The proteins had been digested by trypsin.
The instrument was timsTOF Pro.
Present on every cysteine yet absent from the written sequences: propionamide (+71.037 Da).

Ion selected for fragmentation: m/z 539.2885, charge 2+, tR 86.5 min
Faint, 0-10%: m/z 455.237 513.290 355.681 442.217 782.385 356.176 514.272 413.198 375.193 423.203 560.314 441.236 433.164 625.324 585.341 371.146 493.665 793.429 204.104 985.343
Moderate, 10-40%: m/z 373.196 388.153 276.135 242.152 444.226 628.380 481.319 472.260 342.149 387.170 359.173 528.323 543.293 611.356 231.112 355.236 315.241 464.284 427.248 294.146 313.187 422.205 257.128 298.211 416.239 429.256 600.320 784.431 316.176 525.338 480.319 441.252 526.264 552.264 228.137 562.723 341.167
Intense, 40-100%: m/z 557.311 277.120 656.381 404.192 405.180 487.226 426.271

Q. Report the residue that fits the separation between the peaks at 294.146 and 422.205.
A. The spacing of 128.059 matches glutamine (Q), whose residue mass is 128.059.

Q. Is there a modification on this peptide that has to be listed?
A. No modification to report.

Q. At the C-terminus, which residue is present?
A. Phenylalanine [F].

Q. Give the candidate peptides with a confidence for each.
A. ALLQMVQQF [98%]

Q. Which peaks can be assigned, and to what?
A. 294.146 (y_2), 422.205 (y_3), 298.211 (b_3), 426.271 (b_4), 557.311 (b_5), 656.381 (b_6), 784.431 (b_7), 276.135 (y_2-H2O), 277.120 (y_2-NH3), 404.192 (y_3-H2O), 405.180 (y_3-NH3), 355.236 (internal-LLQ), 359.173 (internal-QMV), 472.260 (internal-LQMV)

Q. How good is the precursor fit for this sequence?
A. m/z calculated: 539.2917. Resulting error: -5.9 ppm.

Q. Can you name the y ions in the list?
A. y2 and y3.

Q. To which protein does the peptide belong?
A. Dynamin-2 (DNM2, P50570), residues 328 to 336; it is shared, with other genes numbering 2.

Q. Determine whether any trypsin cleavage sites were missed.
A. None were missed.